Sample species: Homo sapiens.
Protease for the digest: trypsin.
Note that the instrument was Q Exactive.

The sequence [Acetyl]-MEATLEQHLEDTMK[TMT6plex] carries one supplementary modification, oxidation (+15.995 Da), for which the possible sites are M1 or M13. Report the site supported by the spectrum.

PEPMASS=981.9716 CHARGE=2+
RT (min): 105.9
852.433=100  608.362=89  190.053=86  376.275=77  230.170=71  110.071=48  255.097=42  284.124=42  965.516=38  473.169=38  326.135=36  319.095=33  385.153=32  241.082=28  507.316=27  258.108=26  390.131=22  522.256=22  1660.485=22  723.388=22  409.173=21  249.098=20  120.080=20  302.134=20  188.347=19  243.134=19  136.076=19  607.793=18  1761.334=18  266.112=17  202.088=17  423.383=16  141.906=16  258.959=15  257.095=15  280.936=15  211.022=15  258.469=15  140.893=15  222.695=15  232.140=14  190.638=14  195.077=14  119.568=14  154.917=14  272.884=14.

The location is M1: [Acetyl]-M[Oxidation]EATLEQHLEDTMK[TMT6plex]. On the basis of b1 at 190.053, y3 at 608.362 and y5 at 852.433, the site that fits is M1, not M13.

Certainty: high
Assignments: {"852.433": "y5", "608.362": "y3", "190.053": "b1", "376.275": "y1", "230.170": "intact tag", "110.071": "imm. H", "255.097": "b2-CH4SO", "284.124": "int(EAT-H2O)", "965.516": "y6", "473.169": "b4-H2O", "326.135": "b3-CH4SO", "319.095": "b2", "507.316": "y2", "258.108": "int(EQ)", "390.131": "b3", "723.388": "y4", "302.134": "int(EAT)", "243.134": "int(LE)"}